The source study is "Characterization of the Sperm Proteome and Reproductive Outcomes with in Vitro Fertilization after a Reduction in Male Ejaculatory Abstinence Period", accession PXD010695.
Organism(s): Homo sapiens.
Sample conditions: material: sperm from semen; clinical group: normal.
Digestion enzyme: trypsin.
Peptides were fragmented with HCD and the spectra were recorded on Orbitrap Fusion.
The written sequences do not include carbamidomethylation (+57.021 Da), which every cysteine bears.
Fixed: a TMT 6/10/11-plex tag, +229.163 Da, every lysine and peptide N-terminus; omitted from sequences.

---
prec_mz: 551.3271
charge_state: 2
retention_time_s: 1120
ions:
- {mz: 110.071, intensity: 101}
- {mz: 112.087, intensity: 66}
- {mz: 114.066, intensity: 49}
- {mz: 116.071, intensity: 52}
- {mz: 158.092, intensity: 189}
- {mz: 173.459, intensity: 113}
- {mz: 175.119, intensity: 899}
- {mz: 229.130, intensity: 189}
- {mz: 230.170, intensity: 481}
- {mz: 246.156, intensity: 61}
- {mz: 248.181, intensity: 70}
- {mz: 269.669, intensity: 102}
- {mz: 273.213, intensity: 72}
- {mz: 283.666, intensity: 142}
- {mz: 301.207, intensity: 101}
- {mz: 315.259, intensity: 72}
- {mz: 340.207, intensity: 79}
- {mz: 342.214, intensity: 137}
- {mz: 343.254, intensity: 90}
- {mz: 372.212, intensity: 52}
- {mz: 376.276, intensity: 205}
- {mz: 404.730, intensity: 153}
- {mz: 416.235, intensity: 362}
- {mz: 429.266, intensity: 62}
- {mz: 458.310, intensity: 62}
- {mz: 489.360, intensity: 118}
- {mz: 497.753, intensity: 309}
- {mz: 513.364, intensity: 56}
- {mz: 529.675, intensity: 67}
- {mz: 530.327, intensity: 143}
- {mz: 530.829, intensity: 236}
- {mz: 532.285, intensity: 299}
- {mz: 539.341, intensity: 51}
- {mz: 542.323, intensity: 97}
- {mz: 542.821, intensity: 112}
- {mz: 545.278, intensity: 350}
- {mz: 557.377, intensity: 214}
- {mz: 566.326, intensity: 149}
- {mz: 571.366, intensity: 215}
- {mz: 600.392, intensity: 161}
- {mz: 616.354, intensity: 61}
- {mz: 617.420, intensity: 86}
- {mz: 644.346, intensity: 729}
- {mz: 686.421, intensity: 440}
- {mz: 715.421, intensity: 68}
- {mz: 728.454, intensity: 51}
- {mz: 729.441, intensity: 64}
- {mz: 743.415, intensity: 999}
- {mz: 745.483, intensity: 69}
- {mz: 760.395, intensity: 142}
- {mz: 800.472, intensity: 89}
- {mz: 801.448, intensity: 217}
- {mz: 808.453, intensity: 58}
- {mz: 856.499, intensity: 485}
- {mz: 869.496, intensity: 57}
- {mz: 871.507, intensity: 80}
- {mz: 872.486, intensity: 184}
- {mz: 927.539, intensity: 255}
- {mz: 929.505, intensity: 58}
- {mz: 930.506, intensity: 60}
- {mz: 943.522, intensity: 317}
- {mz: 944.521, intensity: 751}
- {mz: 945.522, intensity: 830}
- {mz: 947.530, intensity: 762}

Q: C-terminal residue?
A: Residue: arginine (R).

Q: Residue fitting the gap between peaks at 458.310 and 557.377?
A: A difference of 99.067 is observed; it matches valine (V), residue mass 99.068.

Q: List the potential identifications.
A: ADEVVLAR, near certain

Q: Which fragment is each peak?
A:
m/z 175.119: y1
m/z 246.156: y2
m/z 458.310: y4
m/z 557.377: y5
m/z 686.421: y6
m/z 801.448: y7
m/z 301.207: b1
m/z 416.235: b2
m/z 545.278: b3
m/z 644.346: b4
m/z 743.415: b5
m/z 856.499: b6
m/z 927.539: b7
m/z 158.092: y1-NH3
m/z 229.130: y2-NH3
m/z 342.214: y3-NH3
m/z 273.213: a1
m/z 616.354: a4
m/z 715.421: a5
m/z 542.323: p-H2O(2+)
m/z 112.087: imm(R-NH3)
m/z 230.170: whole tag
m/z 542.821: p-H2O(2+) iso1

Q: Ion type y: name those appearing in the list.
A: y1, y2, y4, y5, y6 and y7.